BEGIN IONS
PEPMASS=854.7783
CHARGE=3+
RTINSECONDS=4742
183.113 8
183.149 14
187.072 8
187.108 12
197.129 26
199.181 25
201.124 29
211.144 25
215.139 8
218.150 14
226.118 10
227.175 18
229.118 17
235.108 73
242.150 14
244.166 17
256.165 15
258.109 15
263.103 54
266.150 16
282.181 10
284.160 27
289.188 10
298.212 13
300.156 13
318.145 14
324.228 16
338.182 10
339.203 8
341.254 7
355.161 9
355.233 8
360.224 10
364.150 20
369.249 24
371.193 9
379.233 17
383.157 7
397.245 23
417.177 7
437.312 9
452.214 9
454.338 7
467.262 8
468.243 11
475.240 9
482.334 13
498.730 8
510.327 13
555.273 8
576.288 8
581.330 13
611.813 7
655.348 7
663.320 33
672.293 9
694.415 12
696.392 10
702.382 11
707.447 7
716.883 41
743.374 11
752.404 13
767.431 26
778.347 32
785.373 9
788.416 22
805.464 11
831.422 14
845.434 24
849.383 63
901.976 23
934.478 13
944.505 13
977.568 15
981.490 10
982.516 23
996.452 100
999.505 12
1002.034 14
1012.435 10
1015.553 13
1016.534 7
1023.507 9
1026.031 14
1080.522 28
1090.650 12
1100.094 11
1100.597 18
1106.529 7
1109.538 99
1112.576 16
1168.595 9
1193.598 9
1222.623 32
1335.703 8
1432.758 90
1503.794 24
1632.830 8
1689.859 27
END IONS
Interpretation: DFTPVSLLGEAPLILFADSTHYR, probability 0.99
Theoretical neutral mass: 2561.3166 Da
Error: -1.4 ppm
Cleavages seen: 18 of 22
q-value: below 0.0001
From protein: Probable extra-cytoplasmic solute receptor (H16_B0302, Q0K4H2)
Protein positions: 112-134
Species: Cupriavidus necator
Precursor neutral mass: 2561.313 Da
Explained peaks: 996.45 = y8, 1109.54 = y9, 1432.76 = y12, 235.11 = a2, 849.38 = y7, 263.10 = b2, 716.88 = y12^2, 663.32 = y5, 1222.62 = y10, 778.35 = y6, 201.12 = internal SL, 1689.86 = y15, 284.16 = internal PVS, 197.13 = internal PV, 199.18 = internal LL-28, 211.14 = internal PL, 845.43 = y15^2, 1503.79 = y13, 397.25 = internal PVSL, 901.98 = y16^2, 364.15 = b3, 227.18 = internal LL, 1100.60 = y20^2 13C, 324.23 = internal PLI, 266.15 = internal PVS-18, 258.11 = internal GEA, 1002.03 = y18^2, 183.15 = internal PL-28, 510.33 = internal PVSLL, 752.40 = y13^2, 300.16 = internal LGE, 187.11 = internal VS, 1100.09 = y20^2, 282.18 = internal APL, 338.18 = y2, 437.31 = internal PLIL, 371.19 = internal LGEA, 355.16 = internal GEAP, 475.24 = y3, 555.27 = y9^2, 1335.70 = y11, 498.73 = y8^2, 1632.83 = y14, 183.11 = internal SL-18, 576.29 = y4, 187.07 = internal GE, 611.81 = y10^2

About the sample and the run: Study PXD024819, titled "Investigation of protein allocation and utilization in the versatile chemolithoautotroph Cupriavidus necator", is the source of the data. The sample was sourced from Cupriavidus necator H16. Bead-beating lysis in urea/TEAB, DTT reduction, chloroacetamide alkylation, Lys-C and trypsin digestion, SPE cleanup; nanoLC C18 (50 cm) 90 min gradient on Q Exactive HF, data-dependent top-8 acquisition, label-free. Recorded for this sample: strain: H16 (DSM 428); genome: GCA_000009285.2; material: whole cells; setting: chemostat steady state; medium: minimal medium, ammonium limitation (fructose carbon source); dilution rate: 0.20 per hour. Digestion of the proteins employed trypsin. Fragmentation was carried out by HCD, with Q Exactive HF as the instrument.